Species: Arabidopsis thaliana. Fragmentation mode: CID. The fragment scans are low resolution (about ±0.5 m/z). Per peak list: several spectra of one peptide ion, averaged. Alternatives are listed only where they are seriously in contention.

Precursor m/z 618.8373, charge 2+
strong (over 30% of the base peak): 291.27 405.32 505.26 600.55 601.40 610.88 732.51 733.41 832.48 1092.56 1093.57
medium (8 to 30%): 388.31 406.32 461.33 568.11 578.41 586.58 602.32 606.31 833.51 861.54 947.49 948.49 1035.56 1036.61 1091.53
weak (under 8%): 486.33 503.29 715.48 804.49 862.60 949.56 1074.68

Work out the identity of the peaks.
291.27 (y1 +K(+144.10)), 405.32 (y2 +N), 732.51 (y5 +DLV), 861.54 (y6 +E), 1035.56 (y8 +SS), 505.26 (b4), 733.41 (b6 +DL), 832.48 (b7 +V), 388.31 (y2-NH3), 486.33 (y3-H2O), 804.49 (a7), 406.32 (y2 isotope), 833.51 (b7 isotope), 862.60 (y6 isotope), 1036.61 (y8 isotope)

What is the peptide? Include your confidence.
(+144.10)-GSSEDLVNK(+144.10)
Confidence: 0.99

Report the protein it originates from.
Ferredoxin--nitrite reductase, chloroplastic (NIR1, Q39161), residues 361 to 369.